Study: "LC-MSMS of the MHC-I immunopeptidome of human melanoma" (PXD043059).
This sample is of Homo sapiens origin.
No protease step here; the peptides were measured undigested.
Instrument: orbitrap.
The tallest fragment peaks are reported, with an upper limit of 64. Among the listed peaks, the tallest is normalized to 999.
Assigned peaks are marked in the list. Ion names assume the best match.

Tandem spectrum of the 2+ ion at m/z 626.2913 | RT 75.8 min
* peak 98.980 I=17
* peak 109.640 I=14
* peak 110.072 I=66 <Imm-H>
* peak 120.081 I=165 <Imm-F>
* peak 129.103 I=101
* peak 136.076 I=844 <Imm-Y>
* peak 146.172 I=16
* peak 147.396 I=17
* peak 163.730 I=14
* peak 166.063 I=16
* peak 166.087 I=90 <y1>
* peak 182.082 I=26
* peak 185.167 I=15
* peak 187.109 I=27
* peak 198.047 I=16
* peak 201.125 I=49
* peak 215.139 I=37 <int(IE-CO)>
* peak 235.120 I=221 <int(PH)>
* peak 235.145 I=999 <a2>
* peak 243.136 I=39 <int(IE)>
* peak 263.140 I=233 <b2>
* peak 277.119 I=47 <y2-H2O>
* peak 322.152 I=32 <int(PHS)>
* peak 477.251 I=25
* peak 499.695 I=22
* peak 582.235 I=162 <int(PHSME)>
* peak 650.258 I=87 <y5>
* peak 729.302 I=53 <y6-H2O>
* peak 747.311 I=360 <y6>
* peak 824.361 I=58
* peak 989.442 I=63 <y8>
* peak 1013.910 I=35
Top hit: YVIEPHSMEF
Certainty: 90%
PTMs: none | Molecular formula: C58H82N12O17S | Theoretical neutral mass: 1250.5642 Da | Error: +3.1 ppm | Backbone bonds with an ion: 4 of 9 | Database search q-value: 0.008 | From protein: Nuclear pore membrane glycoprotein 210 (NUP210, Q8TEM1) | Residues: 531-540 | Species: Homo sapiens | Stretches of unproven order: Y1-V2, I3-E4, H6-E9